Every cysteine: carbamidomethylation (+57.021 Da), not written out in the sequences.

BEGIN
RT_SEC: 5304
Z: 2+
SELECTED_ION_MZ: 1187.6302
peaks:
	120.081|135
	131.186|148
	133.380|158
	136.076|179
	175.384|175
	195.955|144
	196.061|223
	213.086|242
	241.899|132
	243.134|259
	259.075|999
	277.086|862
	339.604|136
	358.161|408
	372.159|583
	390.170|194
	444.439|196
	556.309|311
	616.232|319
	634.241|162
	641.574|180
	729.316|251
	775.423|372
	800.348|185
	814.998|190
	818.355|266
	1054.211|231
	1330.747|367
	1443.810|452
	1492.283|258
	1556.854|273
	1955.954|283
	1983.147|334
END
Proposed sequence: EM(+15.99)LEDIAILTGGQVISEELGLK (very likely, 90%)
Chemical formula: C103H176N24O37S; Calculated monoisotopic mass: 2373.2349 Da; Explained intensity: 58%; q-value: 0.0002; Measured neutral mass: 2373.246 Da; Order taken from the database: E1-M2, E4-D5, I6-A7, L9-I15, S16-K22
Fragment assignments:
213.086: b2-CH4SO+
243.134: internal LE
259.075: b2-H2O+
277.086: b2+
358.161: internal LED
372.159: b3-H2O+
390.170: b3+
616.232: b5-H2O+
634.241: b5+
729.316: b6-H2O+
775.423: y7+
800.348: b7-H2O+
818.355: b7+
1443.810: y14+

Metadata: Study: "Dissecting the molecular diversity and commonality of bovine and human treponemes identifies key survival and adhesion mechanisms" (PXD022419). The sample: material: cell pellet. Protein digestion was performed with trypsin. Instrument | Q Exactive.